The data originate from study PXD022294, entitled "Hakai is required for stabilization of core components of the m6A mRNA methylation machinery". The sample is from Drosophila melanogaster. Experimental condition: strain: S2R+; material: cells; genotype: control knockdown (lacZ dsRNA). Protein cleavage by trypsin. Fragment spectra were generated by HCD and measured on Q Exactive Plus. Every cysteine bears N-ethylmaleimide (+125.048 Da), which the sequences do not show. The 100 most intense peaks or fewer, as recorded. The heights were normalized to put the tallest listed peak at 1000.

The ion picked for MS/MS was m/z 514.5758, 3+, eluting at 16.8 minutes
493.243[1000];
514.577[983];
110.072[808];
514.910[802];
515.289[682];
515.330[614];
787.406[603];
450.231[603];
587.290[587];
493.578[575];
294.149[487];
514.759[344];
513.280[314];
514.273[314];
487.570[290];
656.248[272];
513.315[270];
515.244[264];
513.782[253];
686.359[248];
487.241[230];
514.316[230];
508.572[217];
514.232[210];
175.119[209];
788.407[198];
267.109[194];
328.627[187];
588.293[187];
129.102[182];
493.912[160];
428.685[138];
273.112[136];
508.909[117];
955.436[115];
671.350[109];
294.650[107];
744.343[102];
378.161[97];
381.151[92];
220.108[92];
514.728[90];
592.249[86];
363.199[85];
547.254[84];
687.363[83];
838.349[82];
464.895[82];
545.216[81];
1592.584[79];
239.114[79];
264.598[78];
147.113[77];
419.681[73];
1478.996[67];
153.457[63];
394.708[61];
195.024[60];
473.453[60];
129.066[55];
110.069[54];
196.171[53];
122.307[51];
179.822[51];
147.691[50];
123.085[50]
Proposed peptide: HENM(ox)QVTVHSSTR
Probability correct: 99%
Other candidates: n/a
Elemental formula: C61H100N22O23S
Calculated mass: 1540.7052 Da
Intensity explained: 64%
Bonds covered: 10 of 12
Interpreted peaks:
ion	m/z
imm. H	110.072
y1	175.119
a2	239.114
b4++	264.598
b2	267.109
y5++	294.149
y5++ iso1	294.650
b5++	328.627
y3	363.199
b6++	378.161
b3	381.151
b7-H2O++	419.681
b7++	428.685
y4	450.231
precursor-CH4SO+++	493.243
precursor-CH4SO+++ iso1	493.578
precursor-CH4SO+++ iso2	493.912
precursor-H2O+++	508.572
precursor-H2O+++ iso1	508.909
precursor+++	514.577
precursor+++ iso1	514.910
precursor+++ iso2	515.244
y5	587.290
y5 iso1	588.293
b5-CH4SO	592.249
b5	656.248
y6	686.359
y6 iso1	687.363
y7	787.406
y7 iso1	788.407
b7-H2O	838.349
b8	955.436